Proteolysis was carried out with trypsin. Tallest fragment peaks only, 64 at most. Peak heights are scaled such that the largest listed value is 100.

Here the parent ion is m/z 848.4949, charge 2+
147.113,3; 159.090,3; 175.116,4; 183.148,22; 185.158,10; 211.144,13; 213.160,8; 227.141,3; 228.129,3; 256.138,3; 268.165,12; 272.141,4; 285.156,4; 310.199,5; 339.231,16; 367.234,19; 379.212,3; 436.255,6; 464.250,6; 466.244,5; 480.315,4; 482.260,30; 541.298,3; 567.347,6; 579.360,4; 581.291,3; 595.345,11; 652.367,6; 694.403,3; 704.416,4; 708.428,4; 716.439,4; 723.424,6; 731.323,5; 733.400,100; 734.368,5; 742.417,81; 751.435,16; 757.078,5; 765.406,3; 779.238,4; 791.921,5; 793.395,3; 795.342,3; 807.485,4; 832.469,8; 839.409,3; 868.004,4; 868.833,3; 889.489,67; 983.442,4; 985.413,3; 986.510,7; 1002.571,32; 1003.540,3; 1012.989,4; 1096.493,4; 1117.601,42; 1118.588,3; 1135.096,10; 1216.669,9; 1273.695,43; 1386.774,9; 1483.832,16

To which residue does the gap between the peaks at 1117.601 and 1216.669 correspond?
The gap amounts to 99.068; the matching residue is valine (V) at residue mass 99.068.

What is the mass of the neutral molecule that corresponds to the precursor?
With 1.00728 as the proton mass, (m/z − 1.00728) × 2 = 1694.975 Da.

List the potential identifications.
  LVPLGVDIGVPGLSGFR, 99%

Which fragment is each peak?
- y7, 733.40
- y15 2+, 742.42
- y9, 889.49
- y13, 1273.70
- y11, 1117.60
- y10, 1002.57
- internal PLGVD, 482.26
- internal PL-CO, 183.15
- internal VPLG, 367.23
- y15, 1483.83
- internal PL, 211.14
- internal PLG, 268.17
- internal PLGVDI, 595.35
- y14, 1386.77
- y12, 1216.67
- y8, 832.47
- b2, 213.16
- y4, 466.24
- b5, 480.32
- b8, 807.49
- y1, 175.12
- b7, 694.40
- y3, 379.21

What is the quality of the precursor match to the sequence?
Expected m/z 848.4932; deviation +1.9 ppm.

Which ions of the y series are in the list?
y1, y3, y4, y7, y8, y9, y10, y11, y12, y13, y14 and y15.